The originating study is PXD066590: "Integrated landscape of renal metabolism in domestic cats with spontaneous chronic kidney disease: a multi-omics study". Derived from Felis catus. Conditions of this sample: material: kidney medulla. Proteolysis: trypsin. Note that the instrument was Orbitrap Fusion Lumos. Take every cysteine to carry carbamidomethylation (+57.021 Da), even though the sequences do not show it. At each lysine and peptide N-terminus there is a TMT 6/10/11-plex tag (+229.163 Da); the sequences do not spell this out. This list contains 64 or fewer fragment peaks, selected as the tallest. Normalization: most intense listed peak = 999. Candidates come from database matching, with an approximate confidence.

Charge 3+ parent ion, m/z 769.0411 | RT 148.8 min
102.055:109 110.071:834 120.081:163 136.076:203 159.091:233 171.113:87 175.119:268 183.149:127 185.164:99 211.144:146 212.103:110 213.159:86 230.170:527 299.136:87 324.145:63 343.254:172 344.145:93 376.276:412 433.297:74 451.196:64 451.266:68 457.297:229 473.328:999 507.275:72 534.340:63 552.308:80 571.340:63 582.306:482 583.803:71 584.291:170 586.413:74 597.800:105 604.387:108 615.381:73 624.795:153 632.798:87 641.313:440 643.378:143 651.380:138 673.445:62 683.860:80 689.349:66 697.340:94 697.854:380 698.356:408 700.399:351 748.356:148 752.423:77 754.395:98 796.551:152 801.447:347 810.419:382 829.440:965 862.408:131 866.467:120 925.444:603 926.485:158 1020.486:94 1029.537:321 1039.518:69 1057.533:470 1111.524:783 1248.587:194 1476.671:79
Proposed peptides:
1) LNWGEPMHWDLDMYIR	99%
PTMs: only the fixed ones | Chemical formula: C103[13C]4H154N25[15N]O27S2 | Calculated monoisotopic mass: 2304.1023 Da | Error: -0.3 ppm | Backbone bonds with an ion: 14 of 15 | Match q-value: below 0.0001 | Neutral mass: 2304.101 Da
Ions assigned:
829.440 → b5
110.071 → immonium H
1111.524 → y8
925.444 → y7
230.170 → cleaved tag
582.306 → y4
1057.533 → b7
810.419 → y6
700.399 → b4
801.447 → a5
1029.537 → a7
175.119 → y1
159.091 → immonium W
457.297 → b2
136.076 → immonium Y
1248.587 → y9
343.254 → b1
926.485 → b6
624.795 → y9++
748.356 → b10++
643.378 → b3
862.408 → b12++
102.055 → immonium E
597.800 → b8++
697.340 → y5
344.145 → internal-DLD
1476.671 → y11
615.381 → a3
1039.518 → b7-H2O
451.266 → y3
324.145 → internal-HW